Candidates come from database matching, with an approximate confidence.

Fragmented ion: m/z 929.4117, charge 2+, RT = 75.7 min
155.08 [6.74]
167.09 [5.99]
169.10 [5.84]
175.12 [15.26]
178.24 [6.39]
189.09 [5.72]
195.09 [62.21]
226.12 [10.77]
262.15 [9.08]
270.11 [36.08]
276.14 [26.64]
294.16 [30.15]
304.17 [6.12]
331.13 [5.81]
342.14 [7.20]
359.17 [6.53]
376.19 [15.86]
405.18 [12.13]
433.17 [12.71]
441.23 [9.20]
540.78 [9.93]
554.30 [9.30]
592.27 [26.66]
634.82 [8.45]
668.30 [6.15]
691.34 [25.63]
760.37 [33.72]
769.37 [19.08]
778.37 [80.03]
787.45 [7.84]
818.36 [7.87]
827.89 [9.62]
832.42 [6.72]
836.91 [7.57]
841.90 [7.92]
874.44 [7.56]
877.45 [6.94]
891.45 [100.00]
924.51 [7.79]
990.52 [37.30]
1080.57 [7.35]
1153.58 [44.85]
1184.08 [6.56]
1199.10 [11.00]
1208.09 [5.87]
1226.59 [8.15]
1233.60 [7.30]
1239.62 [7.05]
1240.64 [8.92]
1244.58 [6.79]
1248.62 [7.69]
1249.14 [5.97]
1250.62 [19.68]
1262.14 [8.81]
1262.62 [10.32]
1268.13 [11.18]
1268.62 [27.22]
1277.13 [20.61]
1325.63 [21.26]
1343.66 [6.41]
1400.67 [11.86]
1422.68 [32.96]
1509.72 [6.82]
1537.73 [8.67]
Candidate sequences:
  SSTC[Carbamidomethyl]PGDYVLSVSENSR: almost certain, 99%
Modified residues: carbamidomethylation on C4 | Formula: C75H120N22O31S | Theoretical neutral mass: 1856.8211 Da | Precursor mass error: -6.6 ppm | Intensity explained: 53% | Backbone bonds with an ion: 12 of 16 | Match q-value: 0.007 | Source protein: Crk-like protein (Crkl, P47941) | Position in protein: 41-57 | Measured neutral mass: 1856.809 Da
Assignments: int(PG) at 155.08, y1 at 175.12, int(ST) at 189.09, y2 at 262.15, int(PGD) at 270.11, int(SEN) at 331.13, y3-NH3 at 359.17, y3 at 376.19, int(PGDY) at 433.17, y5 at 592.27, y6 at 691.34, y7-H2O at 760.37, y7 at 778.37, y8-NH3 at 874.44, y8 at 891.45, y9 at 990.52, y10 at 1153.58, y11 at 1268.62, y12 at 1325.63, y13 at 1422.68

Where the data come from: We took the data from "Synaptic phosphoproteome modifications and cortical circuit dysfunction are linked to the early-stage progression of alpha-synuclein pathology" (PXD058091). Sample origin: Mus musculus. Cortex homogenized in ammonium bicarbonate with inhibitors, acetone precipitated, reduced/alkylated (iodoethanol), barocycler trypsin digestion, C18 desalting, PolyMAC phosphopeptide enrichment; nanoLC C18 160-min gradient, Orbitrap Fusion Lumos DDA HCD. Sample conditions: strain: C57; material: sensorimotor cortex homogenate; treatment: alpha-synuclein preformed fibrils; time: 3 months post-injection; extract: phosphopeptide enrichment (PolyMAC). Cleaved with trypsin. Fragmentation by HCD; spectra measured on Orbitrap Fusion Lumos.